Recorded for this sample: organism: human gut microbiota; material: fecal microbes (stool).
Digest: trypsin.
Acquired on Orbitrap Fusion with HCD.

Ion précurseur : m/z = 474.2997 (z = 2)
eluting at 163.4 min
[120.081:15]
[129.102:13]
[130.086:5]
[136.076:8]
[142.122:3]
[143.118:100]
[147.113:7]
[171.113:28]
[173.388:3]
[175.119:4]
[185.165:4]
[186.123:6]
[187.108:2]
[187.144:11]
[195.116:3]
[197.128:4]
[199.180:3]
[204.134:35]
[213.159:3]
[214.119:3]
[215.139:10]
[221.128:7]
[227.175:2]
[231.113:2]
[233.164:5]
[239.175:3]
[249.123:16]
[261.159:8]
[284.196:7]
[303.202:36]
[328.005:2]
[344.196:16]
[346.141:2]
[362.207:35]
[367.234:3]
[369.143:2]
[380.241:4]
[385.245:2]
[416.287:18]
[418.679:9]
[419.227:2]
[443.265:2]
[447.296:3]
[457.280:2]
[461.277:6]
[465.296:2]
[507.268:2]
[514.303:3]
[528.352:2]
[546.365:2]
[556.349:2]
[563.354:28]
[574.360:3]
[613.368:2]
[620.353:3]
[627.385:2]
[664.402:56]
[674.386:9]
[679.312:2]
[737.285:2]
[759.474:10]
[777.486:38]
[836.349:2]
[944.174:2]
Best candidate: GLLTFLVGK
Estimated probability: 99%
Modified residues: none | Theoretical neutral mass: 946.5852 Da | Precursor mass error: -0.3 ppm | Explained intensity: 86% | Backbone bonds with an ion: 7 of 8 | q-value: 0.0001
Ion assignments:
[120.081:15] (immonium F)
[129.102:13] (y1-H2O)
[130.086:5] (y1-NH3)
[136.076:8] (?)
[142.122:3] (?)
[143.118:100] (a2)
[147.113:7] (y1)
[171.113:28] (b2)
[173.388:3] (?)
[175.119:4] (?)
[185.165:4] (LV-CO internal)
[186.123:6] (y2-H2O)
[187.108:2] (y2-NH3)
[187.144:11] (LT-CO internal)
[195.116:3] (?)
[197.128:4] (LT-H2O internal)
[199.180:3] (LL-CO internal)
[204.134:35] (y2)
[213.159:3] (LV internal)
[214.119:3] (?)
[215.139:10] (LT internal)
[221.128:7] (TF-CO internal)
[227.175:2] (LL internal)
[231.113:2] (TF-H2O internal)
[233.164:5] (FL-CO internal)
[239.175:3] (?)
[249.123:16] (TF internal)
[261.159:8] (FL internal)
[284.196:7] (b3)
[303.202:36] (y3)
[328.005:2] (?)
[344.196:16] (LTF-H2O internal)
[346.141:2] (?)
[362.207:35] (LTF internal)
[367.234:3] (b4-H2O)
[369.143:2] (?)
[380.241:4] (y7-H2O++)
[385.245:2] (b4)
[416.287:18] (y4)
[418.679:9] (?)
[419.227:2] (?)
[443.265:2] (?)
[447.296:3] (?)
[457.280:2] (?)
[461.277:6] (TFLV internal)
[465.296:2] (prec-H2O++)
[507.268:2] (?)
[514.303:3] (b5-H2O)
[528.352:2] (?)
[546.365:2] (?)
[556.349:2] (?)
[563.354:28] (y5)
[574.360:3] (?)
[613.368:2] (?)
[620.353:3] (?)
[627.385:2] (b6-H2O)
[664.402:56] (y6)
[674.386:9] (?)
[679.312:2] (?)
[737.285:2] (?)
[759.474:10] (y7-H2O)
[777.486:38] (y7)
[836.349:2] (?)
[944.174:2] (?)